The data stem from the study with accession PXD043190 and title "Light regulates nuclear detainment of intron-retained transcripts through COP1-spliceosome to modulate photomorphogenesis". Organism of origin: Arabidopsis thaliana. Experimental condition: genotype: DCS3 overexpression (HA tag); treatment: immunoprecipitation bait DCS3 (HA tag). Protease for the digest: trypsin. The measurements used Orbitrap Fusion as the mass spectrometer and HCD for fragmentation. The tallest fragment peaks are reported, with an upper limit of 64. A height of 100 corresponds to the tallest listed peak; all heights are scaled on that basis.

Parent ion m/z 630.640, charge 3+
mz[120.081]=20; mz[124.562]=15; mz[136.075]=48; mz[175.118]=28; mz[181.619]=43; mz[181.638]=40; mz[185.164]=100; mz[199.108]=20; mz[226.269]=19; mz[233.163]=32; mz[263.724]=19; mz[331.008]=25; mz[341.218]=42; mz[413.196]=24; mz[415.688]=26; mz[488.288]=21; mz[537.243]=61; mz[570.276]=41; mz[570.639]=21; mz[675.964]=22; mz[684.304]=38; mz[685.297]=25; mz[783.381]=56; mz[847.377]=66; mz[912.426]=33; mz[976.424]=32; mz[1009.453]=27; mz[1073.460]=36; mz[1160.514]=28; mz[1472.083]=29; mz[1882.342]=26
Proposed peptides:
1. VIQFLESPEYNM(ox)FTR, 0.99
PTMs: oxidation on M12; Molecular formula: C86H128N20O26S; Matched intensity: 61%; Backbone bonds with an ion: 9 of 14; Source protein: ATPase GET3B (GET3B, A1L4Y1); Residues: 219-233; Taxon: Arabidopsis thaliana; Residues whose order the peaks leave open: V1-Q3, L5-E6, M12-T14
Peaks accounted for: F immonium 120.081 | Y immonium 136.075 | y1+ 175.118 | a2+ 185.164 | b3+ 341.218 | b4+ 488.288 | y8++ 537.243 | y4+ 570.276 | y5+ 684.304 | y6-CH4SO+ 783.381 | y6+ 847.377 | y7-CH4SO+ 912.426 | y7+ 976.424 | y8+ 1073.460 | y9+ 1160.514